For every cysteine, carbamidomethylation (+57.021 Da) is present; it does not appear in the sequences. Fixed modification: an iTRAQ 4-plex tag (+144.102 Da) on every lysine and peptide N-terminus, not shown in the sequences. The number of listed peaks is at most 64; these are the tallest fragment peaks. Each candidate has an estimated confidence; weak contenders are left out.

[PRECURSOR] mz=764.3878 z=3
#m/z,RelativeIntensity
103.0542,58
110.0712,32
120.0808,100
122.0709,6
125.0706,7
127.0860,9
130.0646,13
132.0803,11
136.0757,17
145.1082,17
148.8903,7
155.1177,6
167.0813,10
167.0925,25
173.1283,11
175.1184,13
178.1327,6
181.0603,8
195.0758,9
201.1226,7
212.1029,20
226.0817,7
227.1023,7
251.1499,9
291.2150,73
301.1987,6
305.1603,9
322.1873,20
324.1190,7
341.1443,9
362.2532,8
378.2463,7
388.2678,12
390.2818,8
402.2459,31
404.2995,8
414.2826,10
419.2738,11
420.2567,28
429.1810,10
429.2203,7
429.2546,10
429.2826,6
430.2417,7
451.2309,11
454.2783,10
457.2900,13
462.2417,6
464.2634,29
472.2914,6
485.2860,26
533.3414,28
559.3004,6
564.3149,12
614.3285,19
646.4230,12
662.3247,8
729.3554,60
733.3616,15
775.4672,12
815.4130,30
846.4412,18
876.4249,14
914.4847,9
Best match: SGPVEDFVSLAMVGGHLEFR (confidence 0.99)
Chemical formula: C100[13C]3H159N26[15N]O30S | Calculated mass: 2290.1538 Da | Error: -5.3 ppm | Explained intensity: 37% | Bonds covered: 10 of 19 | Source protein: Basement membrane-specific heparan sulfate proteoglycan core protein (HSPG2, P98160) | Residues: 3973-3992 | Measured neutral mass: 2290.142 Da
Peak identities:
ion	m/z
immonium F	120.08
b6	729.36
immonium H	110.07
y7	815.41
b4	485.29
y2	322.19
b5	614.33
intact tag	145.11
b7	876.42
y1	175.12
a4	457.29
y4	564.31
y3	451.23
y8	914.48
y2-NH3	305.16

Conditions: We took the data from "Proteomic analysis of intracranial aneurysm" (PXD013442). Source organism: Homo sapiens. Recorded for this sample: material: brain vessel tissue; groups in itraq mix: control and three intracranial aneurysm subgroups (pooled). The digesting enzyme was trypsin. Setup: LTQ Orbitrap, HCD.